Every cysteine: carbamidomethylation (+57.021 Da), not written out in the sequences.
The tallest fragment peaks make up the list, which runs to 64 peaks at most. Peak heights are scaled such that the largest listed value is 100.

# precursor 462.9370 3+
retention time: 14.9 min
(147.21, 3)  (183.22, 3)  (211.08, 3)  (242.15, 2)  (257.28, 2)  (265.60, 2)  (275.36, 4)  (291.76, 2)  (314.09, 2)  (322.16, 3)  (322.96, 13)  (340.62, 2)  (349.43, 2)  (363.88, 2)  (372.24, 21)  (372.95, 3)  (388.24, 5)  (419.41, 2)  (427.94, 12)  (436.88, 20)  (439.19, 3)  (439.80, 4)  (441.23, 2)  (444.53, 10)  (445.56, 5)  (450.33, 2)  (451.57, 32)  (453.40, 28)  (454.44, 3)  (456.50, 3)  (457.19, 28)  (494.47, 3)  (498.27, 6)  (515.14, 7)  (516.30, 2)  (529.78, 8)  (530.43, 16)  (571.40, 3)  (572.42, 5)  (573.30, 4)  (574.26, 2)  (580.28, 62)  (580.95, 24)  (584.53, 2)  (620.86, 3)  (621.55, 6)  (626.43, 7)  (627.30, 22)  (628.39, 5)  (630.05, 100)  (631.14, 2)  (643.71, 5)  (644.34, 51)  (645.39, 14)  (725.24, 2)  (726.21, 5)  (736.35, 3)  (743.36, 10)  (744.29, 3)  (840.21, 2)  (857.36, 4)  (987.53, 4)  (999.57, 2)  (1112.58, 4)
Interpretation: KVTADEVNAAIKK, 99%
Error: +1.0 ppm
Explained intensity: 62%
Bond coverage: 9 of 12
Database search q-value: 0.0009
From protein: Glyceraldehyde-3-phosphate dehydrogenase (gapB, F9UM10)
Observed mass: 1385.789 Da
Residues whose order the peaks leave open: E6-N8
Matched peaks: {"147.21": "y1 +K", "275.36": "y2 +K", "388.24": "y3 +I", "530.43": "y5 +AA", "436.88": "y8++ +EVN", "987.53": "y9 +D", "494.47": "y9++", "529.78": "y10++ +A", "580.28": "y11++ +T", "630.05": "y12++ +V", "515.14": "b5", "857.36": "b8 +EVN", "1112.58": "b11 +AAI", "427.94": "y8-H2O++", "211.08": "b2-NH3", "498.27": "b5-NH3", "322.96": "y6++ or b6++", "627.30": "y6-NH3 or b6-NH3", "644.34": "y6 or b6", "743.36": "b7 or y7", "457.19": "parent-H2O+++", "516.30": "b5 iso1"}

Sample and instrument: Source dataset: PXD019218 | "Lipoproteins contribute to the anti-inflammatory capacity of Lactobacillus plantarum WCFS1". Taxon: Lactiplantibacillus plantarum WCFS1. Culture supernatant proteins TCA-precipitated, SDS-PAGE, five gel slices per sample, in-gel trypsin digestion, C18 cleanup, nanoLC (EASY-nLC) on LTQ Orbitrap XL, label-free quantitation. Conditions of this sample: strain: WCFS1; material: culture supernatant proteins; medium: chemically defined medium; extract: TCA precipitation, SDS-PAGE gel slices; genotype: lgt deletion mutant; fraction: gel slice 5. Protease used: trypsin. The technique used to fragment the peptides was CID. Fragment m/z values are accurate only to about 0.5.